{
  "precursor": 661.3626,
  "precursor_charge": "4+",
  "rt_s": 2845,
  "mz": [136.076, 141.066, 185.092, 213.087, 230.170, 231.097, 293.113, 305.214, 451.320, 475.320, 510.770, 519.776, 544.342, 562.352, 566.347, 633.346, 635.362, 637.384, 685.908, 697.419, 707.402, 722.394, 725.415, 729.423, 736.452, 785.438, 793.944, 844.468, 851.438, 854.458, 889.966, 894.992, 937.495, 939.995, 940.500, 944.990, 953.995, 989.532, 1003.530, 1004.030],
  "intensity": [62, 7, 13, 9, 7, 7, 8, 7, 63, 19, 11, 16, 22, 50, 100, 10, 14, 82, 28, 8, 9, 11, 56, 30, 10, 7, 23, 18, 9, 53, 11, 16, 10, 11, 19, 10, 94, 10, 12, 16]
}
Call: (tmtpro)-GLSYETTESPRPVGQVADK(tmtpro)
P(correct): 99%
Elemental formula: C103[13C]14H190N26[15N]4O38
Monoisotopic mass: 2641.4208 Da
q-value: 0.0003
Species: Mus musculus
Stretches of unproven order: G1-L2, P10-G14
Fragment matches: 451.320 y1, 566.347 y2, 637.384 y3, 736.452 y4, 685.908 y10++, 729.423 y11++, 793.944 y12++, 844.468 y13++, 894.992 y14++, 475.320 b2, 562.352 b3, 725.415 b4, 854.458 b5, 889.966 b14++, 953.995 b15++, 1003.530 b16++, 785.438 y12-NH3++, 544.342 b3-H2O, 707.402 b4-H2O, 937.495 b6-H2O, 944.990 b15-H2O++, 697.419 a4, 185.092 SP internal, 213.087 ET-H2O internal, 231.097 ET internal, 293.113 YE internal, 635.362 PRPVGQ internal, 136.076 Imm-Y, 305.214 tag ion, 1004.030 b16++ isotope

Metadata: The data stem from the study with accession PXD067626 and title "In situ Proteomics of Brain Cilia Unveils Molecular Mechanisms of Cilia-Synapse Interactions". The sample was taken from Mus musculus. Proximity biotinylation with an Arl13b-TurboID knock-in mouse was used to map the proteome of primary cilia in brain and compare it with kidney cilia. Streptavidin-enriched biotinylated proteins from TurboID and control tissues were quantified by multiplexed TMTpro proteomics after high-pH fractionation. Recorded for this sample: extract: streptavidin-enriched biotinylated proteins; fraction: fraction 5. Proteolysis: trypsin. Fragmentation method: HCD.